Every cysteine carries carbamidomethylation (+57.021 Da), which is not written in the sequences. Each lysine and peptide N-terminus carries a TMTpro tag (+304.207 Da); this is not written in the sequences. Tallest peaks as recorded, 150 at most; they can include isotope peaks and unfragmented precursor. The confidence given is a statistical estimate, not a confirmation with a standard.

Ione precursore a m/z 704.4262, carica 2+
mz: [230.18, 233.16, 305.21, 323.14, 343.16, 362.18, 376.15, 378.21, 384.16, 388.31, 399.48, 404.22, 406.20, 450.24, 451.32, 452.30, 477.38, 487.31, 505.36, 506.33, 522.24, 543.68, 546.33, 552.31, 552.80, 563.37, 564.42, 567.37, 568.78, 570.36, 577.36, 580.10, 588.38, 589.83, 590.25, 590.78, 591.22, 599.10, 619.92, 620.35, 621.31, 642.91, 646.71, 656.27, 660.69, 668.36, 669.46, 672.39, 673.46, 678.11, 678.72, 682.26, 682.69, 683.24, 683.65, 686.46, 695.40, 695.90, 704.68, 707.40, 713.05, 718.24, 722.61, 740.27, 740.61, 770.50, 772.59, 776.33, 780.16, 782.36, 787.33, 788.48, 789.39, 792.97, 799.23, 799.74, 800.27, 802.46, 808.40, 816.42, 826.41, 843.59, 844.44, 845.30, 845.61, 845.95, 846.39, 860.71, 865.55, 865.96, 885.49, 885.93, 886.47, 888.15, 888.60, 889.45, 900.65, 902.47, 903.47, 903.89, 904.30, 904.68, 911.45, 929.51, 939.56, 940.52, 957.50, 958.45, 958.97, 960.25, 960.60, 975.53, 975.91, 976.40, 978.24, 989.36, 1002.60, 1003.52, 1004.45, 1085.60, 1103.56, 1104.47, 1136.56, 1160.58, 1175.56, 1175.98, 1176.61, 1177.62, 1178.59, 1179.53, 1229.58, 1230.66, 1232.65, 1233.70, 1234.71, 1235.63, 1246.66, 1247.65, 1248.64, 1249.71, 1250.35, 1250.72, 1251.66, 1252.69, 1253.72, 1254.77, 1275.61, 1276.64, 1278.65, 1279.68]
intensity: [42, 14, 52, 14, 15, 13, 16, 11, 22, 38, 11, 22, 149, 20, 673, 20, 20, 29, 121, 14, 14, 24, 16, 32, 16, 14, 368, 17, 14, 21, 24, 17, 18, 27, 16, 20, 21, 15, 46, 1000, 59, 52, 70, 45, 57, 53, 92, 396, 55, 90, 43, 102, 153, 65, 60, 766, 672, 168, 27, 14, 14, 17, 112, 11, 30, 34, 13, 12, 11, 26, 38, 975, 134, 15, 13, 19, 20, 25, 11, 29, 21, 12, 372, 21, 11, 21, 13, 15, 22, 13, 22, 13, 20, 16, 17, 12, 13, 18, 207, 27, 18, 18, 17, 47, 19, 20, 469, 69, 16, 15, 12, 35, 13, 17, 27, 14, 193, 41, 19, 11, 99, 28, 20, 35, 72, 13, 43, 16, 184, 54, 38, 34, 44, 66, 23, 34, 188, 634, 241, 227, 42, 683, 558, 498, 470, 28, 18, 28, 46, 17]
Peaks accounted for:
b(3)	620.35
y(4)	788.48
y(1)	451.32
p-H2O²⁺	695.40
b(6)	957.50
b(5)	844.44
y(2)	564.42
y(5)	903.47
y(6)	1002.60
b(1)	406.20
y(4)+i	789.39
b(2)	505.36
b(6)+i	958.45
b(3)+i	621.31
a(6)	929.51
y(6)+i	1003.52
y(4)-H2O	770.50
a(5)	816.42
b(2)-H2O	487.31
y(5)-H2O	885.49
b(5)-H2O	826.41
b(5)+i	845.30
a(2)	477.38
b(2)+i	506.33
Match: TVDSHIK - almost certain
Modified residues: only the fixed ones | Elemental formula: C50[13C]14H108N12[15N]4O18 | Monoisotopic mass: 1406.8379 Da | Precursor error: -0.0 ppm | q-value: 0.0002 | Precursor neutral mass: 1406.838 Da

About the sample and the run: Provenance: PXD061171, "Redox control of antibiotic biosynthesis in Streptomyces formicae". The sample is from Streptomyces formicae. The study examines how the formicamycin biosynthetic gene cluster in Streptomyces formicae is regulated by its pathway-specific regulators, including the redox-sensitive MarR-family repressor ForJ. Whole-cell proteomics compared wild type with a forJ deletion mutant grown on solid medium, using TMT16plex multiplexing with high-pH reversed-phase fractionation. Recorded for this sample: material: whole-cell biomass; medium: SFM agar; time: 5 days growth. Digest: trypsin. The mass spectrometer used was Orbitrap Eclipse, with CID as the fragmentation method. Expect fragment mass errors of up to 0.5 m/z.